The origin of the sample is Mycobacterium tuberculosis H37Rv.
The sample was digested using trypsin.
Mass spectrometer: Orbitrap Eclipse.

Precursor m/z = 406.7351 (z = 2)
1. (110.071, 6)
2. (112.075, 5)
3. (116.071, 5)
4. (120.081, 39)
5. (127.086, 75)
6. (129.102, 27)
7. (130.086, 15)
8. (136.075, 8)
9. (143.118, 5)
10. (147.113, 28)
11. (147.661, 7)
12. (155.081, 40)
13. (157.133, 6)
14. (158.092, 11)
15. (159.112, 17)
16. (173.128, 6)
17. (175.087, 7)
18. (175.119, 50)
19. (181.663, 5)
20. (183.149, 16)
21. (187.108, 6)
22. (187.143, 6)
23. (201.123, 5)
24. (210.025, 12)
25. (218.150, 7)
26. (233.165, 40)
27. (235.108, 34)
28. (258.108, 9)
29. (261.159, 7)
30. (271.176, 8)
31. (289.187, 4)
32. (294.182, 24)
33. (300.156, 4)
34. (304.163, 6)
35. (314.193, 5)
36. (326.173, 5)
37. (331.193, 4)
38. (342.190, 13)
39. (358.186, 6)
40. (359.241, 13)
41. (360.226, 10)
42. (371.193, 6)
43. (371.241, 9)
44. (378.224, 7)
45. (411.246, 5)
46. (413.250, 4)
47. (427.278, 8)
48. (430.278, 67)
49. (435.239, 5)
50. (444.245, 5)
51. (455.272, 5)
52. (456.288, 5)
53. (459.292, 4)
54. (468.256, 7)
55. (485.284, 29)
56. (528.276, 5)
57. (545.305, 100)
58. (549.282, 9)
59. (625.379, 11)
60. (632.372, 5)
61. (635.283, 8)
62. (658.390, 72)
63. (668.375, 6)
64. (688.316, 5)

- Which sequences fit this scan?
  {"GPLDAAIR": "almost certain"}

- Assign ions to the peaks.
  545.305 -> y5; 127.086 -> a2; 658.390 -> y6; 430.278 -> y4; 175.119 -> y1; 155.081 -> b2; 359.241 -> y3; 158.092 -> y1-NH3; 258.108 -> int DAA; 271.176 -> y2-NH3; 378.224 -> y7++; 371.193 -> int LDAA; 528.276 -> y5-NH3; 326.173 -> int PLD; 300.156 -> int LDA; 413.250 -> y4-NH3

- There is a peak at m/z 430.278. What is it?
  What appears at m/z 430.278 is y4, namely the last 4 residues (AAIR), charge 1+.

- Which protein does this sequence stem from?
  Uncharacterized NTE family protein Rv1063c (Rv1063c, P9WIY9), residues 138 to 145.

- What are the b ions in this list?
  b2.